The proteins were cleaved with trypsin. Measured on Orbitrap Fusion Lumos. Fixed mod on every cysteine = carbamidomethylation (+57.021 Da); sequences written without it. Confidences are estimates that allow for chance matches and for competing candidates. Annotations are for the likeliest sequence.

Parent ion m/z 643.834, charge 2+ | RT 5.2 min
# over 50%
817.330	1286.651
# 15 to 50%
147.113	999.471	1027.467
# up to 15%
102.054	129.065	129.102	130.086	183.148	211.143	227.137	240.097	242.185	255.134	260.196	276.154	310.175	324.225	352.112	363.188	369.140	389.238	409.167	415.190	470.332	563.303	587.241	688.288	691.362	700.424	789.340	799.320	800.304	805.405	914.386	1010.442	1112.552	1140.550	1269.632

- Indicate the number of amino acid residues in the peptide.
  11 residues in total.

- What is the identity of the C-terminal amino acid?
  Lysine, symbol K.

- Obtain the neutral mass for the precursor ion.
  Multiplying (m/z − 1.00728) by 2 gives a neutral mass of 1285.653 Da.

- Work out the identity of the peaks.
  y1 147.113
y2 260.196
y4 470.332
y6 700.424
b3 415.190
b5 587.241
b6 688.288
b7 817.330
b7(2+) 409.167
b8 914.386
b9 1027.467
b10 1140.550
y1-H2O 129.102
y1-NH3 130.086
y2-H2O 242.185
y10-H2O 1112.552
b7-H2O 799.320
b7-NH3 800.304
b9-NH3 1010.442
a7 789.340
a9 999.471
precursor 1286.651
internal PL-CO 183.148
internal PL 211.143
internal PLL 324.225
imm. E 102.054

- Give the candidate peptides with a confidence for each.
  1. REEGDTEPLLK: 99%

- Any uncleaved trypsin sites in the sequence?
  1, after R1.

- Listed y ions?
  y1, y2, y4 and y6.